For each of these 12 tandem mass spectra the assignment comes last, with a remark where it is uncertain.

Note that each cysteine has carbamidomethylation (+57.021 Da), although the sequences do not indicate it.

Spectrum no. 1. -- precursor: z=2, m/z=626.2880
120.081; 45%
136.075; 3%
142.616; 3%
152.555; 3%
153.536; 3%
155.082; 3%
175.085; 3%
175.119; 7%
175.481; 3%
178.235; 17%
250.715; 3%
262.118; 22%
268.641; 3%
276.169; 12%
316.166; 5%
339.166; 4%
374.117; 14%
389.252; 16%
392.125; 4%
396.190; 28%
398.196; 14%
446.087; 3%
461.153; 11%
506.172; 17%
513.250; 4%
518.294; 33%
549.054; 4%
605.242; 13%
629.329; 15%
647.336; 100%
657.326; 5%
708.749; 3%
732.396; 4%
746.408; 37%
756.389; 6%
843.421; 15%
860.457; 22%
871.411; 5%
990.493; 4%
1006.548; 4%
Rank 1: unassigned

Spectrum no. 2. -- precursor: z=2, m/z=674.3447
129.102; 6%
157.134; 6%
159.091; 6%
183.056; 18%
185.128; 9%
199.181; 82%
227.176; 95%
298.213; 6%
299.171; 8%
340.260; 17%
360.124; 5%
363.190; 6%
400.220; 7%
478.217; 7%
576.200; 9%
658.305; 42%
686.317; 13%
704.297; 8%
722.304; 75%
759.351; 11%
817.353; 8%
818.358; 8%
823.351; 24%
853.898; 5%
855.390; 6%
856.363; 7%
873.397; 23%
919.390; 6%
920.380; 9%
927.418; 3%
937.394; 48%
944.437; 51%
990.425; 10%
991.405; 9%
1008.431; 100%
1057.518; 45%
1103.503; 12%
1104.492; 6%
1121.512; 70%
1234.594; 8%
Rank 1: ILIANTPM[Oxidation]DTDK
Assignment confidence: high, 90%
Lower-ranked matches: ILIANTP[Oxidation]MDTDK (very low, 5%)
Elemental formula: C57H98N14O21S | Intensity explained: 91% | Cleavages seen: 8 of 11 | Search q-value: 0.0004 | Order taken from the database: P7-M8, T10-K12
Fragment annotation, taking the likeliest candidate:
* 363.190 = y(3)
* 478.217 = y(4)
* 722.304 = y(6)
* 823.351 = y(7)
* 937.394 = y(8)
* 1008.431 = y(9)
* 1121.512 = y(10)
* 1234.594 = y(11)
* 227.176 = b(2)
* 340.260 = b(3)
* 129.102 = y(1)-H2O
* 658.305 = y(6)-CH4SO
* 704.297 = y(6)-H2O
* 759.351 = y(7)-CH4SO
* 873.397 = y(8)-CH4SO
* 919.390 = y(8)-H2O
* 944.437 = y(9)-CH4SO
* 990.425 = y(9)-H2O
* 991.405 = y(9)-NH3
* 1057.518 = y(10)-CH4SO
* 1103.503 = y(10)-H2O
* 1104.492 = y(10)-NH3
* 199.181 = a(2)
* 157.134 = IA-CO internal
* 185.128 = IA internal
* 298.213 = LIA internal
* 299.171 = IAN internal
* 360.124 = PM[Oxidation]D internal
* 400.220 = IANT internal
* 576.200 = PM[Oxidation]DTD internal

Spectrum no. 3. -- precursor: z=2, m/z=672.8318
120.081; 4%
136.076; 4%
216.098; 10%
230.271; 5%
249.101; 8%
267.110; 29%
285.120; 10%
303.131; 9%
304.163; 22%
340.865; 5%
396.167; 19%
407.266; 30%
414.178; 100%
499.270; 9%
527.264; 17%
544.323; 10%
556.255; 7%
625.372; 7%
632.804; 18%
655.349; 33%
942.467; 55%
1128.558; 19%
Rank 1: TNSVSSLVHDER at M+1
Assignment confidence: high, 90%
Elemental formula: C54H90N18O22 | Intensity explained: 30% | Cleavages seen: 5 of 11 | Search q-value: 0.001 | Order taken from the database: T1-N2, S5-V8, H9-D10, E11-R12
Fragment annotation:
* 304.163 = y(2)
* 556.255 = y(4)
* 942.467 = y(8)
* 1128.558 = y(10)
* 216.098 = b(2)
* 303.131 = b(3)
* 285.120 = b(3)-H2O

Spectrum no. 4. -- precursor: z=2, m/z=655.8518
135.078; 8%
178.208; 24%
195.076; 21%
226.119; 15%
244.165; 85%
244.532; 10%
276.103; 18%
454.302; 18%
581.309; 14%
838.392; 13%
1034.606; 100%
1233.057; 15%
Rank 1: QM[Oxidation]PQNIQPIPK at M+1
Assignment confidence: moderate, 80%
Fragment annotation:
* 244.165 = y(2)
* 454.302 = y(4)
* 1034.606 = y(9)
* 276.103 = b(2)
* 838.392 = b(7)-H2O
* 226.119 = PQ internal

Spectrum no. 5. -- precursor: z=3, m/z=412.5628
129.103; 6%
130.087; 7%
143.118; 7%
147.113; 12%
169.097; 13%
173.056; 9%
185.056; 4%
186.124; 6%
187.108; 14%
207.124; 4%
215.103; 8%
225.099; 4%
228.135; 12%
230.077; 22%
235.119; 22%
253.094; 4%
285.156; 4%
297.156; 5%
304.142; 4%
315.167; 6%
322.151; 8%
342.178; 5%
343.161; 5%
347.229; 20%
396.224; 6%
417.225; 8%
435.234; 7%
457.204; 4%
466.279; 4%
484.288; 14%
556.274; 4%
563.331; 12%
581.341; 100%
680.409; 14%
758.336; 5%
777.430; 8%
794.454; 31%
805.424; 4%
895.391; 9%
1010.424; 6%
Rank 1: VDGGLNVPHSIK
Assignment confidence: very high, 99%
Elemental formula: C54H90N16O17 | Intensity explained: 80% | Cleavages seen: 7 of 11 | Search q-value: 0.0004 | Order taken from the database: V1-D2, G3-L5, S10-I11
Fragment annotation:
* 147.113 = y(1)
* 347.229 = y(3)
* 484.288 = y(4)
* 581.341 = y(5)
* 680.409 = y(6)
* 794.454 = y(7)
* 215.103 = b(2)
* 556.274 = b(6)
* 129.103 = y(1)-H2O
* 130.087 = y(1)-NH3
* 466.279 = y(4)-H2O
* 563.331 = y(5)-H2O
* 777.430 = y(7)-NH3
* 187.108 = a(2)
* 173.056 = DG internal
* 207.124 = PH-CO internal
* 225.099 = HS internal
* 228.135 = LN internal
* 230.077 = DGG internal
* 235.119 = PH internal
* 285.156 = GLN internal
* 304.142 = PHS-H2O internal
* 322.151 = PHS internal
* 342.178 = GGLN internal
* 343.161 = DGGL internal
* 435.234 = PHSI internal

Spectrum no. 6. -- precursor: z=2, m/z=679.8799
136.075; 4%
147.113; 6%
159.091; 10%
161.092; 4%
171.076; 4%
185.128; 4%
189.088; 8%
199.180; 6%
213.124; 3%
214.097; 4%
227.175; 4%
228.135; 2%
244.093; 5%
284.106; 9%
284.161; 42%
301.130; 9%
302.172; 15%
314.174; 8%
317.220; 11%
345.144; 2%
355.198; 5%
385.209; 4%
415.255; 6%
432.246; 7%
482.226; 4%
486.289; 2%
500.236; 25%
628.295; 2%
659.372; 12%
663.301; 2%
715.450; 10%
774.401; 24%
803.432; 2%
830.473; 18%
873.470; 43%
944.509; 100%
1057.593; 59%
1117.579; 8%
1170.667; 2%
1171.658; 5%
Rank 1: STILAVDNLN[Deamidated]GIK
Assignment confidence: very high, 98%
Elemental formula: C59H103N15O21 | Intensity explained: 72% | Cleavages seen: 9 of 12 | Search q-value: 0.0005 | Organism: Trichoplusia ni | Order taken from the database: S1-T2, N8-L9, G11-I12
Fragment annotation:
* 147.113 = y(1)
* 317.220 = y(3)
* 432.246 = y(4)
* 659.372 = y(6)
* 774.401 = y(7)
* 873.470 = y(8)
* 944.509 = y(9)
* 1057.593 = y(10)
* 1170.667 = y(11)
* 189.088 = b(2)
* 302.172 = b(3)
* 415.255 = b(4)
* 486.289 = b(5)
* 171.076 = b(2)-H2O
* 284.161 = b(3)-H2O
* 161.092 = a(2)
* 185.128 = LA internal
* 199.180 = IL-CO internal
* 227.175 = IL internal
* 228.135 = NL internal

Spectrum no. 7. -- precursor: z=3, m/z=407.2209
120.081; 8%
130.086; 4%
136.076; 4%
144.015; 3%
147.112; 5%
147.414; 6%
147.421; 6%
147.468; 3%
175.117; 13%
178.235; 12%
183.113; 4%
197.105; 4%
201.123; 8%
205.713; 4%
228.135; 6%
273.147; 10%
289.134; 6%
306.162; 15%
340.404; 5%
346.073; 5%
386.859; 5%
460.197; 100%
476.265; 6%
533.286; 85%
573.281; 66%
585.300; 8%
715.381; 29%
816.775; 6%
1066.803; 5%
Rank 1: GRMDLIGGLMR at M+1
Assignment confidence: very high, 99%
Elemental formula: C50H91N17O14S2 | Intensity explained: 68% | Cleavages seen: 6 of 10 | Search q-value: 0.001 | Organism: Trichoplusia ni | Order taken from the database: G1-D4, G8-L9
Fragment annotation:
* 175.117 = y(1)
* 306.162 = y(2)
* 476.265 = y(4)
* 533.286 = y(5)
* 460.197 = b(4)
* 573.281 = b(5)
* 289.134 = y(2)-NH3
* 197.105 = b(2)-NH3
* 228.135 = IGG internal

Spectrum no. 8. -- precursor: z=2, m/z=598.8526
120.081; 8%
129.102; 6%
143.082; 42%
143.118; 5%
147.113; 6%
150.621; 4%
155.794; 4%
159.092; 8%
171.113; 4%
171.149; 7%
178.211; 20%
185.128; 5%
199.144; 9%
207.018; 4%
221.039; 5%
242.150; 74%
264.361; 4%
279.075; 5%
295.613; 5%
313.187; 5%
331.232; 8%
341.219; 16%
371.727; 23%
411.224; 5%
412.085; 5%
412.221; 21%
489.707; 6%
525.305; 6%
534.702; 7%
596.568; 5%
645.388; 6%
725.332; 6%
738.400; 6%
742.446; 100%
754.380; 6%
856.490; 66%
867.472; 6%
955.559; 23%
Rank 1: [Carbamyl]-VVVNPSGGLIAK
Assignment confidence: high, 85%
Elemental formula: C53H93N15O16 | Intensity explained: 79% | Cleavages seen: 7 of 11 | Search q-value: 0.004 | Order taken from the database: S6-L9, I10-A11
Fragment annotation:
* 147.113 = y(1)
* 331.232 = y(3)
* 645.388 = y(7)
* 742.446 = y(8)
* 371.727 = y(8) 2+
* 856.490 = y(9)
* 955.559 = y(10)
* 143.082 = b(1)
* 242.150 = b(2)
* 341.219 = b(3)
* 129.102 = y(1)-H2O
* 143.118 = GL-CO internal
* 171.113 = GL internal
* 171.149 = VV-CO internal
* 185.128 = IA internal
* 199.144 = VV internal
* 313.187 = VVN internal
* 412.221 = PSGGL internal
* 525.305 = PSGGLI internal

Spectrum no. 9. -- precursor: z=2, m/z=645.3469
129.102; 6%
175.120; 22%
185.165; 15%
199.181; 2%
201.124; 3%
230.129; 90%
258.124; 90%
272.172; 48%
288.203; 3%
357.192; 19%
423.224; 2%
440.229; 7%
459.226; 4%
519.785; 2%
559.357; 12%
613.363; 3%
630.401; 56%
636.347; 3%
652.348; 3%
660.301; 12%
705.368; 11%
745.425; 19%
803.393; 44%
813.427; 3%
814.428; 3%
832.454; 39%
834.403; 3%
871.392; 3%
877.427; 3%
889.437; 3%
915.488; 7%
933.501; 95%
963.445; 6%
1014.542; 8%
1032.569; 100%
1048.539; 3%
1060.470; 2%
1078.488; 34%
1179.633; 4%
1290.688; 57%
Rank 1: not identified

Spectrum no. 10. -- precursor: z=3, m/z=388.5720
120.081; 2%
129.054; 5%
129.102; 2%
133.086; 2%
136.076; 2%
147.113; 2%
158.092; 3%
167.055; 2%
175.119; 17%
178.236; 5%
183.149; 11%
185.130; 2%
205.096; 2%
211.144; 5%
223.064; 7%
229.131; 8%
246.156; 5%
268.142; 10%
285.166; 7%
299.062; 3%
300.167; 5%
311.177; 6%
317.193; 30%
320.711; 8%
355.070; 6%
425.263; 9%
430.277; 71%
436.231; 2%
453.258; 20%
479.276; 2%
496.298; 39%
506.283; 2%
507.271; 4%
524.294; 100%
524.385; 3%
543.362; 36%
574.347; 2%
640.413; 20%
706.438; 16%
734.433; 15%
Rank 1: QRPAAPLLAAR
Assignment confidence: very high, 99%
Elemental formula: C51H90N18O13 | Intensity explained: 91% | Cleavages seen: 8 of 10 | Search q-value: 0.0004 | Order taken from the database: Q1-R2, P3-A4
Fragment annotation:
* 175.119 = y(1)
* 246.156 = y(2)
* 317.193 = y(3)
* 430.277 = y(4)
* 543.362 = y(5)
* 640.413 = y(6)
* 320.711 = y(6) 2+
* 285.166 = b(2)
* 453.258 = b(4)
* 524.294 = b(5)
* 311.177 = b(6) 2+
* 734.433 = b(7)
* 158.092 = y(1)-NH3
* 229.131 = y(2)-NH3
* 300.167 = y(3)-NH3
* 268.142 = b(2)-NH3
* 436.231 = b(4)-NH3
* 506.283 = b(5)-H2O
* 507.271 = b(5)-NH3
* 425.263 = a(4)
* 496.298 = a(5)
* 706.438 = a(7)
* 183.149 = PL-CO internal
* 185.130 = LA internal
* 211.144 = PL internal

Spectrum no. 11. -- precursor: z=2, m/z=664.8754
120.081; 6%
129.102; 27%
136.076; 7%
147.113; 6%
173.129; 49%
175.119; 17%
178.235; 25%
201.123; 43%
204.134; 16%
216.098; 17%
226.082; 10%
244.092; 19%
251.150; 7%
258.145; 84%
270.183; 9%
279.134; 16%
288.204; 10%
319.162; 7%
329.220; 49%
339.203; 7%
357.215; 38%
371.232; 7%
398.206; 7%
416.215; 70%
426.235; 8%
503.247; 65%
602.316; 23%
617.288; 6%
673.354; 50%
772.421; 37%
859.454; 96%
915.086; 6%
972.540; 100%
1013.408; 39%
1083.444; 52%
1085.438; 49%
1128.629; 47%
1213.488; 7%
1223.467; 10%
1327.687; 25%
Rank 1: SLGVISVAVSPDGK
Assignment confidence: very high, 99%
Elemental formula: C58H101N15O20 | Intensity explained: 71% | Cleavages seen: 12 of 13 | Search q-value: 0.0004 | Order taken from the database: S1-L2
Fragment annotation:
* 147.113 = y(1)
* 204.134 = y(2)
* 319.162 = y(3)
* 416.215 = y(4)
* 503.247 = y(5)
* 602.316 = y(6)
* 673.354 = y(7)
* 772.421 = y(8)
* 859.454 = y(9)
* 972.540 = y(10)
* 1128.629 = y(12)
* 201.123 = b(2)
* 258.145 = b(3)
* 357.215 = b(4)
* 129.102 = y(1)-H2O
* 398.206 = y(4)-H2O
* 339.203 = b(4)-H2O
* 173.129 = a(2)
* 329.220 = a(4)
* 270.183 = LGV internal
* 371.232 = ISVA internal

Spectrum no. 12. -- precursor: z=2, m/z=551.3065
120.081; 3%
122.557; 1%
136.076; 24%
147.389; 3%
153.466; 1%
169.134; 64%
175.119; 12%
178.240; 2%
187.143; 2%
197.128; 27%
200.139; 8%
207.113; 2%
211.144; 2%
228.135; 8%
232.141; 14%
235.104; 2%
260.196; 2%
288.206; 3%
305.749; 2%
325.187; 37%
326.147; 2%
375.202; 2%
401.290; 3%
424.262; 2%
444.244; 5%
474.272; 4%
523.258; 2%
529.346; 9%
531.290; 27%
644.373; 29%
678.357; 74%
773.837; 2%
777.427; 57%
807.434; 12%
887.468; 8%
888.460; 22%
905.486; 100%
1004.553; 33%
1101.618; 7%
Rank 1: PVQVFGLEGR
Assignment confidence: very high, 99%
Elemental formula: C50H80N14O14 | Intensity explained: 81% | Cleavages seen: 8 of 9 | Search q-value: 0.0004 | Order taken from the database: L7-E8
Fragment annotation:
* 175.119 = y(1)
* 232.141 = y(2)
* 474.272 = y(4)
* 531.290 = y(5)
* 678.357 = y(6)
* 777.427 = y(7)
* 905.486 = y(8)
* 1004.553 = y(9)
* 197.128 = b(2)
* 325.187 = b(3)
* 887.468 = y(8)-H2O
* 888.460 = y(8)-NH3
* 444.244 = y(8)-H2O 2+
* 169.134 = a(2)
* 200.139 = VQ-CO internal
* 228.135 = VQ internal
* 375.202 = QVF internal
* 120.081 = F immonium

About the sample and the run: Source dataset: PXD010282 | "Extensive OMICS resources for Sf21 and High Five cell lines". Organisms in this study: Spodoptera frugiperda and Trichoplusia ni. Proteins were digested with trypsin. The software merged each recognised isotope cluster into one peak at charge 1.